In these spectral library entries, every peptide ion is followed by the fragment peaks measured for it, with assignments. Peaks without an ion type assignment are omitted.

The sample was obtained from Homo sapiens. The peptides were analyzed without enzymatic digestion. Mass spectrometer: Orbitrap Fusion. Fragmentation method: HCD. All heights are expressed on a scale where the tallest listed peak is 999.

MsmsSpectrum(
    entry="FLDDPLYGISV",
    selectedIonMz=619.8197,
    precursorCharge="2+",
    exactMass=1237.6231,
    mz_array=[86.096, 118.086, 120.081, 136.076, 143.118, 171.113, 173.128, 183.149, 187.108, 201.124, 205.118, 211.144, 221.092, 229.119, 233.165, 258.145, 261.160, 318.202, 326.170, 328.114, 334.176, 344.146, 374.208, 375.224, 376.187, 431.229, 441.199, 491.214, 538.288, 544.314, 588.269, 611.311, 701.351, 748.425, 864.413, 903.426, 921.435, 1016.510, 1034.519, 1103.545, 1121.549],
    intensity_array=[372, 193, 325, 172, 58, 43, 35, 107, 76, 58, 999, 118, 35, 30, 130, 42, 76, 30, 32, 35, 41, 48, 53, 111, 40, 51, 31, 136, 121, 23, 41, 33, 195, 101, 315, 24, 309, 27, 768, 41, 125],
    ann=["immonium L/I", "y1", "immonium F", "immonium Y", "GI-CO internal", "GI internal", "IS-CO internal", "PL-CO internal", "y2-H2O", "IS internal", "y2", "PL internal", "YG internal", "LD internal", "a2", "GIS internal", "b2", "y3", "DPL internal", "DDP internal", "LYG internal", "LDD internal", "PLY internal", "y4", "b3", "PLYG internal", "LDDP internal", "b4", "y5", "PLYGI internal", "b5", "precursor-NH3++", "b6", "y7", "b7", "b8-H2O", "b8", "b9-H2O", "b9", "b10-H2O", "b10"]
)
Probability: 99%